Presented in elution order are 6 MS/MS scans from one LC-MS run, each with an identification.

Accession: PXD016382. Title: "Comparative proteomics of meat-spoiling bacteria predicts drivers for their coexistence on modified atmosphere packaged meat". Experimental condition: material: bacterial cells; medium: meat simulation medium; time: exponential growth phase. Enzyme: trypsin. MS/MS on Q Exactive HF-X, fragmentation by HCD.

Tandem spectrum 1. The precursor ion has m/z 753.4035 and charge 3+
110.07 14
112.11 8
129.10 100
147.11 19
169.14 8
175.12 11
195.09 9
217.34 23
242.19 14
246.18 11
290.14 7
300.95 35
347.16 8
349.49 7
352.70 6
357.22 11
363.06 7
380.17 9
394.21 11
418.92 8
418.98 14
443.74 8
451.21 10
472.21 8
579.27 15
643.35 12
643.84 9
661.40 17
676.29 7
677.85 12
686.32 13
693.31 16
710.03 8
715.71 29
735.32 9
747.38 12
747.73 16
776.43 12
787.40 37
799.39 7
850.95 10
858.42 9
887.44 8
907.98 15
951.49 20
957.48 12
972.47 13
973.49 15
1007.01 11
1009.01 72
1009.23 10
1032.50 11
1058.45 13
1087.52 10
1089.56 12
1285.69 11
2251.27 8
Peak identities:
m/z 147.11: y1 +K
m/z 246.18: y2 +V
m/z 661.40: y7
m/z 776.43: y8 +D
m/z 1089.56: y12
m/z 1285.69: y14 +PV
m/z 643.35: y14^2+
m/z 850.95: y18^2+
m/z 907.98: y19^2+ +N
m/z 951.49: y20^2+ +S
m/z 1009.01: y21^2+ +D
m/z 715.71: y22^3+ +K
m/z 242.19: b2 +IK
m/z 357.22: b3 +D
m/z 973.49: b9
m/z 677.85: b14^2+
m/z 799.39: b16^2+ +QD
m/z 957.48: b20^2+
m/z 1007.01: b21^2+ +V
m/z 129.10: y1-H2O
m/z 887.44: y9-NH3
m/z 443.74: y9-H2O^2+
m/z 747.38: precursor-H2O^3+
m/z 747.73: precursor-NH3^3+
Suggested sequence: IKDSNGTEKPVGGAQDTGTGVVK
Chance of being right: 0.99

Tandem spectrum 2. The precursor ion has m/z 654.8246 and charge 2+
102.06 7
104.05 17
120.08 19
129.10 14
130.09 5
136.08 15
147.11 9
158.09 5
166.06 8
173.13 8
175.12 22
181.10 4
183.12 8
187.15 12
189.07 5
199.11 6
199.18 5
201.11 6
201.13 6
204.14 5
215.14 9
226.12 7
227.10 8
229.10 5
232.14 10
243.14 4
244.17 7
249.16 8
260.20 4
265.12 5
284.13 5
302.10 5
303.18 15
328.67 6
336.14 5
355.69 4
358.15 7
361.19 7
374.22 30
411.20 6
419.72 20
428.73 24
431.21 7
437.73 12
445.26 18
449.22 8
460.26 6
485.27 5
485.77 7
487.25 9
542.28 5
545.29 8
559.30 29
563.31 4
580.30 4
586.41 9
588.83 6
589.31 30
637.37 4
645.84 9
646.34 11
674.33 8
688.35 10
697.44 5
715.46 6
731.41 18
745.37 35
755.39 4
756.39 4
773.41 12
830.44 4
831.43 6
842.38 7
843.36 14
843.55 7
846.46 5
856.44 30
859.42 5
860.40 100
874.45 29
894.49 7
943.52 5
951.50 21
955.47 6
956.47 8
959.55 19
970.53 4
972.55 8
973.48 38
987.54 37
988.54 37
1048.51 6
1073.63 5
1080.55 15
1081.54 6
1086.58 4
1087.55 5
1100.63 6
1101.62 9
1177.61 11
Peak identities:
m/z 175.12: y1 +R
m/z 361.19: y3 +GE
m/z 460.26: y4 +V
m/z 731.41: y7 +GTI
m/z 894.49: y8 +Y
m/z 951.50: y9 +G
m/z 1080.55: y10 +E
m/z 1177.61: y11 +P
m/z 589.31: y11^2+
m/z 229.10: b2 +MP
m/z 358.15: b3 +E
m/z 158.09: y1-NH3
m/z 580.30: y11-H2O^2+
m/z 201.11: a2
m/z 102.06: imm. E
m/z 104.05: imm. M
m/z 136.08: imm. Y
Suggested sequence: MPEGYGTIVGER
Chance of being right: 0.99

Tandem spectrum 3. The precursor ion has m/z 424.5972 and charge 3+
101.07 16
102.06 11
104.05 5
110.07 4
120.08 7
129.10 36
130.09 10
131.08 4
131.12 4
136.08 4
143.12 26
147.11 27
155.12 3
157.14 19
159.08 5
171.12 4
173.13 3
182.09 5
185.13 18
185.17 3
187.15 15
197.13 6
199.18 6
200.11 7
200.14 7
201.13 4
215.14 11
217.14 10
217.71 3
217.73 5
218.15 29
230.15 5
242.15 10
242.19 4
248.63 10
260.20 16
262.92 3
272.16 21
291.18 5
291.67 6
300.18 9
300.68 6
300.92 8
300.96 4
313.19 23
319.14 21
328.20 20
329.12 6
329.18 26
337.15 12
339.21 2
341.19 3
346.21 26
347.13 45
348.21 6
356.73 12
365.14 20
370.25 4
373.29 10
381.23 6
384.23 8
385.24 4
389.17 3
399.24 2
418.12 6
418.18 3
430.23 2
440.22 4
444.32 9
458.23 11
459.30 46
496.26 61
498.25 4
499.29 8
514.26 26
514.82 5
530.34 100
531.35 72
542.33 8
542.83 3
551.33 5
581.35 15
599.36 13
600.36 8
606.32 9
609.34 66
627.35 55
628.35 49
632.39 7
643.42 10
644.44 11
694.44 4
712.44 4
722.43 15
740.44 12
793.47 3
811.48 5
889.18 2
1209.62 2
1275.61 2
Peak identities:
m/z 147.11: y1 +K
m/z 260.20: y2 +I
m/z 373.29: y3 +L
m/z 187.15: y3^2+
m/z 444.32: y4 +A
m/z 531.35: y5 +S
m/z 644.44: y6 +I
m/z 551.33: y10^2+
m/z 171.12: b2 +GI
m/z 370.25: b4 +KA
m/z 499.29: b5 +E
m/z 628.35: b6 +E
m/z 129.10: y1-H2O
m/z 130.09: y1-NH3
m/z 242.19: y2-H2O
m/z 542.33: y10-H2O^2+
m/z 542.83: y10-NH3^2+
m/z 599.36: y11-NH3^2+
m/z 143.12: a2
m/z 102.06: imm. E
Suggested sequence: GIKAEEISALIK
Chance of being right: 0.99
Another precursor seems to contribute: EIRDLLALQAK, 3+, precursor 423.93. Ions: y2 218.15, y3 346.21, b3 399.24, y4 459.30, y5 530.34, b5 627.35, y6 643.42, b6 740.44, b7 811.48

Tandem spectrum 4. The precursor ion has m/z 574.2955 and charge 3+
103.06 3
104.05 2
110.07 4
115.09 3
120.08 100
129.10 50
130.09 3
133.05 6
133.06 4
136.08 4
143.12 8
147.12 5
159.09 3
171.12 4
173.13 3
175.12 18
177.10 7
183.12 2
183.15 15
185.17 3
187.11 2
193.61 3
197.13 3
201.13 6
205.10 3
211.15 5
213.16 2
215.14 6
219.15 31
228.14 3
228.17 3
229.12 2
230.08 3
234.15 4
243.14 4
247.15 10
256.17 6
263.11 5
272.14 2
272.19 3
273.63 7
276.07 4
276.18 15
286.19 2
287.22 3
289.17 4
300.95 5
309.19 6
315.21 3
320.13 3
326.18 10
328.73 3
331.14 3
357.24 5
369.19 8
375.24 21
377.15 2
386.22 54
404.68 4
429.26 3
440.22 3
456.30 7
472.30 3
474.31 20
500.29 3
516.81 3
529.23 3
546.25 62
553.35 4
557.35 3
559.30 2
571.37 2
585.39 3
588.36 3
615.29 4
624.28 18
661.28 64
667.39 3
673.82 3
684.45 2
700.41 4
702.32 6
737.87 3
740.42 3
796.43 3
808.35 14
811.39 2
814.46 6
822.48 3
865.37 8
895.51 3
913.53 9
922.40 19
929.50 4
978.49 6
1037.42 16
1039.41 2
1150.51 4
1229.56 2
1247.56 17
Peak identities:
m/z 175.12: y1 +R
m/z 289.17: y2 +N
m/z 386.22: y3 +P
m/z 193.61: y3^2+
m/z 546.25: y4 +C[+57.0215]
m/z 273.63: y4^2+
m/z 661.28: y5 +D
m/z 331.14: y5^2+
m/z 808.35: y6 +F
m/z 404.68: y6^2+
m/z 865.37: y7 +G
m/z 922.40: y8 +G
m/z 1037.42: y9 +D
m/z 1150.51: y10 +L
m/z 1247.56: y11 +P
m/z 624.28: y11^2+
m/z 673.82: y12^2+ +V
m/z 737.87: y13^2+ +K
m/z 247.15: b2 +VF
m/z 375.24: b3 +K
m/z 474.31: b4 +V
m/z 571.37: b5 +P
m/z 286.19: b5^2+
m/z 684.45: b6 +L
m/z 913.53: b9 +DGG
m/z 272.14: y2-NH3
m/z 369.19: y3-NH3
m/z 1229.56: y11-H2O
m/z 615.29: y11-H2O^2+
m/z 357.24: b3-H2O
m/z 456.30: b4-H2O
m/z 895.51: b9-H2O
m/z 219.15: a2
m/z 177.10: GF-CO internal
m/z 183.15: PL-CO internal
m/z 197.13: VP internal
m/z 201.13: LD-CO internal
m/z 205.10: GF internal
m/z 211.15: PL internal
m/z 228.17: KV internal
m/z 229.12: LD internal
m/z 230.08: DGG internal
m/z 263.11: FD internal
m/z 276.07: DC[+57.0215] internal
m/z 276.18: FK internal
m/z 320.13: GFD internal
m/z 326.18: PLD internal
m/z 377.15: DGGF internal
m/z 440.22: PLDGG internal
m/z 472.30: FKVP internal
m/z 120.08: imm. F
m/z 133.05: imm. C(cam)
Suggested sequence: VFKVPLDGGFDC[+57.0215]PNR
Chance of being right: 0.99

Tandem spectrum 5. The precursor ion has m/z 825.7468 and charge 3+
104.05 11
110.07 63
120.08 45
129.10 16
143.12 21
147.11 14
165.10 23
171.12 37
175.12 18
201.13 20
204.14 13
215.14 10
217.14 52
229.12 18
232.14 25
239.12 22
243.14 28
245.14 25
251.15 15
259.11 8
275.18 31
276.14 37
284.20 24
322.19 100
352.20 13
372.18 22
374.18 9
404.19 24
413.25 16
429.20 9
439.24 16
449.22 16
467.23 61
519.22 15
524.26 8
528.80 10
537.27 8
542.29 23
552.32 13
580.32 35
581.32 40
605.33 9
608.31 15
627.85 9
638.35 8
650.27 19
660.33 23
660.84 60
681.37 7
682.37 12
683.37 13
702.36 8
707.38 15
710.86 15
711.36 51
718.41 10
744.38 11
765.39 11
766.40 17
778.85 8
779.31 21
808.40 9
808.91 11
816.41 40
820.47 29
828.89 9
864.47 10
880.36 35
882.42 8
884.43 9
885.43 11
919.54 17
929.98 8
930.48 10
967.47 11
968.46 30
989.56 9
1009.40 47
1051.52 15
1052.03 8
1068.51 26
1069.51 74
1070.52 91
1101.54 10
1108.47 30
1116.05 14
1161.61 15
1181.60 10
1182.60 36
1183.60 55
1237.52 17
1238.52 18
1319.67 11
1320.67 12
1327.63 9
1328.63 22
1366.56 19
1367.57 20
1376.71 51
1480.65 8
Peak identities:
m/z 147.11: y1 +K
m/z 204.14: y2 +G
m/z 275.18: y3 +A
m/z 537.27: y5 +FD
m/z 608.31: y6 +A
m/z 707.38: y7 +V
m/z 820.47: y8 +L
m/z 919.54: y9 +V
m/z 528.80: y10^2+ +H
m/z 627.85: y12^2+ +PT
m/z 864.47: y16^2+
m/z 929.98: y17^2+ +M
m/z 1116.05: y20^2+ +ENE
m/z 245.14: b2 +ML
m/z 374.18: b3 +E
m/z 778.85: b13^2+
m/z 129.10: y1-H2O
m/z 683.37: y13-H2O^2+
m/z 217.14: a2
m/z 284.20: LVA internal
m/z 104.05: imm. M
m/z 110.07: imm. H
m/z 120.08: imm. F
m/z 930.48: y17^2+ iso1
Suggested sequence: MLENEMSKEEPTHVLVAFDAGK
Chance of being right: 0.99
Another precursor seems to contribute: DITHLTSDQLSDFR, 2+, precursor 824.41. Ions: y1 175.12, b2 229.12, y2 322.19, b4 467.23, b5 580.32, b6 681.37, y8 967.47, y9 1068.51, y10 1181.60

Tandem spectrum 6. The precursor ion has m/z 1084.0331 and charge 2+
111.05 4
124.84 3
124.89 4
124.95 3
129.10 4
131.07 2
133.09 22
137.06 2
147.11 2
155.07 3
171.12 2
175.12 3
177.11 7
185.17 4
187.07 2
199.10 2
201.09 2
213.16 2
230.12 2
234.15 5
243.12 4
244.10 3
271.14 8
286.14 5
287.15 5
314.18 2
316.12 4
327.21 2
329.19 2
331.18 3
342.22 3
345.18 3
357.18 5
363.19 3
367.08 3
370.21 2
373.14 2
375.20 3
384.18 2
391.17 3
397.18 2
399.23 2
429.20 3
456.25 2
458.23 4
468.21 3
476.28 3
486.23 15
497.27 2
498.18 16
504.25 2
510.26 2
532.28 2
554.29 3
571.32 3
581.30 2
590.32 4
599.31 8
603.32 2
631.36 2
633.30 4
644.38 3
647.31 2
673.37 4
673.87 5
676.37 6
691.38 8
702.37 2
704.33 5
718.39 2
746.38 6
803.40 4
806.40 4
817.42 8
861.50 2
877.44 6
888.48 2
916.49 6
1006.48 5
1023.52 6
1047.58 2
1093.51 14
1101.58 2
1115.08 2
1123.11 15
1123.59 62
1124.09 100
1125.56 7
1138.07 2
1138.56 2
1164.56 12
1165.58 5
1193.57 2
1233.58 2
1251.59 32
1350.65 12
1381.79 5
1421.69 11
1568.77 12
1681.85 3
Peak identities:
m/z 147.11: y1 +K
m/z 234.15: y2 +S
m/z 363.19: y3 +E
m/z 476.28: y4 +L
m/z 590.32: y5 +N
m/z 691.38: y6 +T
m/z 806.40: y7 +D
m/z 877.44: y8 +A
m/z 1006.48: y9 +E
m/z 1093.51: y10 +S
m/z 1164.56: y11 +A
m/z 1251.59: y12 +S
m/z 1350.65: y13 +V
m/z 1421.69: y14 +A
m/z 1568.77: y15 +F
m/z 1681.85: y16 +I
m/z 171.12: b2 +GL
m/z 286.14: b3 +D
m/z 357.18: b4 +A
m/z 486.23: b5 +E
m/z 599.31: b6 +I
m/z 746.38: b7 +F
m/z 817.42: b8 +A
m/z 916.49: b9 +V
m/z 129.10: y1-H2O
m/z 345.18: y3-H2O
m/z 673.37: y6-H2O
m/z 1233.58: y12-H2O
m/z 468.21: b5-H2O
m/z 581.30: b6-H2O
m/z 329.19: a4
m/z 458.23: a5
m/z 571.32: a6
m/z 718.39: a7
m/z 314.18: AEI internal
m/z 316.12: DAE internal
m/z 429.20: LDAE internal
Suggested sequence: GLDAEIFAVSASEADTNLESK
Chance of being right: 0.90